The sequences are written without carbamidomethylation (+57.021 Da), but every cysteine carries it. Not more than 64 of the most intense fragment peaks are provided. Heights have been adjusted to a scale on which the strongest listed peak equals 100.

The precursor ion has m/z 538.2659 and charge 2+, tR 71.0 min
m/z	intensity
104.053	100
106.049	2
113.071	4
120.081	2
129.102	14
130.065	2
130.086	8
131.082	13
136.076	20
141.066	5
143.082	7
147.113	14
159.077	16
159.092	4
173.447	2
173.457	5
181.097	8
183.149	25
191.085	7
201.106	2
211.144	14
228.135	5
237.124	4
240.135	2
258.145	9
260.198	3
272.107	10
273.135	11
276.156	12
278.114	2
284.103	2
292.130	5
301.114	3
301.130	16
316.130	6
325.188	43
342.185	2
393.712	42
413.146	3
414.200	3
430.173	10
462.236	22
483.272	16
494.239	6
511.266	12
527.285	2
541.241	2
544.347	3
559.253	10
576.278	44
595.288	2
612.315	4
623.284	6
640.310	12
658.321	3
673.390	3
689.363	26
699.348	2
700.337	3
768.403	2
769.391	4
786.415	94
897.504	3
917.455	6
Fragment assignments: y1 147.11 | y2 276.16 | y3 462.24 | y4 576.28 | y5 689.36 | y6 786.42 | y6²⁺ 393.71 | y7 917.46 | b2 159.08 | y1-H2O 129.10 | y1-NH3 130.09 | y2-H2O 258.15 | y4-NH3 559.25 | y6-H2O 768.40 | y6-NH3 769.39 | y8-NH3²⁺ 494.24 | b2-H2O 141.07 | b3-H2O 272.11 | a2 131.08 | PI-CO internal 183.15 | PI internal 211.14 | IN internal 228.14 | NW-CO internal 273.14 | NW internal 301.13 | WE internal 316.13 | PIN internal 325.19 | MPI internal 342.19 | NWE internal 430.17 | PINW internal 511.27 | PINWE internal 640.31 | M immonium 104.05 | W immonium 159.09
Rank 1: ASMPINWEK - 0.99
Mods: none | Calculated monoisotopic mass: 1074.5168 Da | Precursor error: +0.4 ppm | Intensity explained: 82% | Bonds covered: 7 of 8 | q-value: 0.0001 | Residues whose order the peaks leave open: A1-S2

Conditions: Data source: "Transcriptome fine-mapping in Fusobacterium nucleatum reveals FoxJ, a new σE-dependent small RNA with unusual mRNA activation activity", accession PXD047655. The sample derives from Fusobacterium nucleatum subsp. nucleatum ATCC 23726. Conditions of this sample: strain: ATCC 23726; material: cells; genome: NZ_CP028109.1. Protein digestion was performed with trypsin. The instrument was Orbitrap Fusion, and the fragmentation method was HCD.